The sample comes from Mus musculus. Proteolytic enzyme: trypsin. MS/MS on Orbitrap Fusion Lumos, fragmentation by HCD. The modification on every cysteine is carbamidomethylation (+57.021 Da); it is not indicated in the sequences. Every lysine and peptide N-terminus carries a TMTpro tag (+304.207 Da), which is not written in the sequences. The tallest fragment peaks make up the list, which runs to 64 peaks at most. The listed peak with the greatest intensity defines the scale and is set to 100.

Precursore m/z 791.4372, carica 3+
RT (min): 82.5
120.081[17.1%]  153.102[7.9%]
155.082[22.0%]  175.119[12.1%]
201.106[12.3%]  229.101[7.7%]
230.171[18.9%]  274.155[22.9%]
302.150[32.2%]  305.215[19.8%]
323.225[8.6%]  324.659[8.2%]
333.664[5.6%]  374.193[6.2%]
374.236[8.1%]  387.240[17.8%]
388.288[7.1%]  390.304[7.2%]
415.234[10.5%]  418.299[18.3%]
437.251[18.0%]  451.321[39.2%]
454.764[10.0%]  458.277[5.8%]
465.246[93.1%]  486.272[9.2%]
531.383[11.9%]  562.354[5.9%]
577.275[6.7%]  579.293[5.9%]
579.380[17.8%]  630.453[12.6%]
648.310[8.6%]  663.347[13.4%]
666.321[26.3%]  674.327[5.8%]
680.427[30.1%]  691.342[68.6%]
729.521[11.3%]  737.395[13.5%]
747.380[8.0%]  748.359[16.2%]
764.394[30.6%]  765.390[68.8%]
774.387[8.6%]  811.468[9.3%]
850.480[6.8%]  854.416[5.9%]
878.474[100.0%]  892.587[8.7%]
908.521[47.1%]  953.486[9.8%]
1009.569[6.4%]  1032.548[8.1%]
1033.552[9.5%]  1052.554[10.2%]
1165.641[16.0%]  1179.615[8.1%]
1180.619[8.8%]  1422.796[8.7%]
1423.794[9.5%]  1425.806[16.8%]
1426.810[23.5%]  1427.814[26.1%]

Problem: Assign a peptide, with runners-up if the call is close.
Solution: CNSVLPGFIATPMTQK
Est. probability: 0.99
Other possibilities: none found

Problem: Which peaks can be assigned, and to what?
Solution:
  878.474 b5
  465.246 b1
  765.390 b4
  908.521 y5
  451.321 y1
  302.150 PGF internal
  680.427 y3
  666.321 b3
  155.082 PG internal
  305.215 whole tag
  437.251 a1
  579.380 y2
  120.081 Imm-F
  748.359 b4-NH3
  737.395 a4
  201.106 PM-CO internal
  415.234 LPGF internal
  454.764 y5++
  1033.552 b7 isotope
  811.468 y4
  486.272 PGFIA internal
  1180.619 b8 isotope
  648.310 b3-H2O
  1179.615 b8
  1032.548 b7
  747.380 b4-H2O
  229.101 PM internal
  850.480 a5
  1009.569 y6
  579.293 b2
  562.354 y2-NH3

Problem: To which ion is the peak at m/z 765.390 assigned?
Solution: The peak at m/z 765.390 is assigned to b4, which represents the first 4 residues (CNSV), charge 1+.

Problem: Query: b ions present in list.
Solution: b1, b2, b3, b4, b5, b7 and b8.

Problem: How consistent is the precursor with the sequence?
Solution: Error in ppm: +0.4 (calculated m/z 791.4369).

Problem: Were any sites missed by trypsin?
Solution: No missed sites.